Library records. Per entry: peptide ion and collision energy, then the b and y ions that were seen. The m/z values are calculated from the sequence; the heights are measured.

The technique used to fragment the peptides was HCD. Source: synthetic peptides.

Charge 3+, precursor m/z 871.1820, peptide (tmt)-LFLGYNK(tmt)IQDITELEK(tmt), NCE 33
343.254 390 b1
376.276 350 y1
490.323 270 b2
505.318 180 y2
603.407 180 b3
618.402 200 y3
647.900 290 b7++
660.428 70 b4
704.442 280 b8++
747.445 100 y4
768.471 210 b9++
823.492 40 b5
825.985 999 b10++
838.006 60 y10++
848.493 270 y5
882.527 170 b11++
895.027 60 y11++
933.050 80 b12++
937.534 20 b6
961.577 290 y6
976.559 40 y12++
997.572 120 b13++
1005.070 170 y13++
1054.114 70 b14++
1061.612 90 y14++
1076.604 70 y7
1118.635 60 b15++
1135.146 150 y15++
1204.662 80 y8
1317.746 20 y9

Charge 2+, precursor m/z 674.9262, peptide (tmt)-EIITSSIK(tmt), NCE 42
359.213 999 b1
376.276 979 y1
472.297 669 b2
489.360 160 y2
576.392 260 y3
585.381 410 b3
663.424 220 y4
686.429 160 b4
764.472 290 y5
860.493 110 b6
877.556 130 y6

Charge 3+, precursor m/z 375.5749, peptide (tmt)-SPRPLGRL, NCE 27
132.102 60 y1
278.184 260 y5++
285.682 999 b3++
317.202 500 b1
345.224 270 y3
390.750 80 b5++
404.761 160 y7++
414.255 10 b2
419.261 140 b6++
458.309 150 y4
497.311 20 b7++
555.361 949 y5

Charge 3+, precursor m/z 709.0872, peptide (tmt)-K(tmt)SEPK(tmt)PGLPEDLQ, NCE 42
147.076 999 y1
260.160 160 y2
294.218 70 b1++
337.734 90 b2++
375.187 20 y3
402.255 390 b3++
450.781 80 b4++
587.428 220 b1
601.283 130 y5
629.410 719 b5++
674.460 110 b2
677.937 40 b6++
706.447 500 b7++
762.990 230 b8++
803.503 300 b3
868.441 30 y8
876.037 30 b10++
900.555 30 b4
933.551 230 b11++
1257.813 30 b5

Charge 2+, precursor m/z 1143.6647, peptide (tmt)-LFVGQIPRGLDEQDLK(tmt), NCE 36
343.254 410 b1
376.276 529 y1
489.360 999 y2
490.323 310 b2
589.391 190 b3
604.387 80 y3
646.413 140 b4
700.391 80 y10++
713.424 170 b11++
732.445 110 y4
774.471 450 b5
777.946 30 b12++
861.488 420 y5
887.555 330 b6
899.007 30 y14++
899.488 529 b14++
956.031 30 b15++
972.541 40 y15++
976.515 60 y6
1140.709 60 b8
1146.620 120 y8
1310.815 30 b10
1399.774 140 y10
1425.842 440 b11
1512.858 30 y11
1554.884 60 b12
1697.938 70 y13
1797.007 30 y14
1797.970 260 b14

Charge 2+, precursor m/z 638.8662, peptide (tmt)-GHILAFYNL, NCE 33
132.102 10 y1
246.145 120 y2
325.713 290 b4++
361.232 999 b5++
409.208 40 y3
424.251 180 b2
434.766 250 b6++
516.297 40 b7++
537.335 180 b3
573.319 30 b8++
650.419 170 b4
721.456 240 b5
868.524 150 b6
1031.588 40 b7

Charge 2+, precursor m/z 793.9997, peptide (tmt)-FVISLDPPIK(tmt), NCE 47
376.276 500 y1
377.239 999 b1
476.307 579 b2
489.360 80 y2
586.413 460 y3
589.391 200 b3
676.423 140 b4
683.465 480 y4
789.507 10 b5
904.534 90 b6

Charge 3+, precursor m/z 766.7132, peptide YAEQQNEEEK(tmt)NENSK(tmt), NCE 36
235.108 626 b2
364.150 252 b3
376.276 132 y1
463.308 274 y2
577.351 505 y3
589.351 549 y6++
653.872 494 y7++
706.393 143 y4
718.393 736 y8++
782.915 604 y9++
820.436 307 y5
839.936 999 y10++
903.965 779 y11++
967.995 329 y12++
1032.516 143 y13++

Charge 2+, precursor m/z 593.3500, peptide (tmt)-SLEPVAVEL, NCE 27
132.102 40 y1
261.145 170 y2
360.213 70 y3
431.250 30 y4
559.329 220 b3
627.371 30 y6
656.382 20 b4
755.450 340 b5
826.487 999 b6
925.556 519 b7
1054.598 60 b8

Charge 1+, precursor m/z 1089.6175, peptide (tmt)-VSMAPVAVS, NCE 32
329.239 170 b1
416.271 190 b2
472.277 60 y5
543.314 20 y6
547.311 559 b3
618.348 999 b4
715.401 100 b5
814.469 300 b6
885.507 470 b7
984.575 290 b8

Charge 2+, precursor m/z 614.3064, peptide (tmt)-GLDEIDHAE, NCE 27
219.098 50 y2
356.156 170 y3
357.159 20 y6++
400.276 10 b2
471.183 70 y4
505.261 999 b7++
515.303 90 b3
540.780 789 b8++
584.267 20 y5
644.345 70 b4
713.310 50 y6
757.429 80 b5
872.456 430 b6
1009.515 40 b7

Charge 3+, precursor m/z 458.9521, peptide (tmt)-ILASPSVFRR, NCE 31
166.114 10 y2++
175.119 749 y1
239.648 50 y3++
289.182 90 y4++
331.220 50 y2
332.698 30 y5++
343.254 290 b1
381.224 549 y6++
424.741 170 y7++
456.338 430 b2
460.259 110 y8++
478.288 200 y3
516.801 490 y9++
527.375 829 b3
577.357 110 y4
600.869 430 b9++
614.407 999 b4
664.389 140 y5
761.442 180 y6
798.492 200 b6
848.474 50 y7
897.561 60 b7
919.511 70 y8
1032.595 40 y9
1044.629 40 b8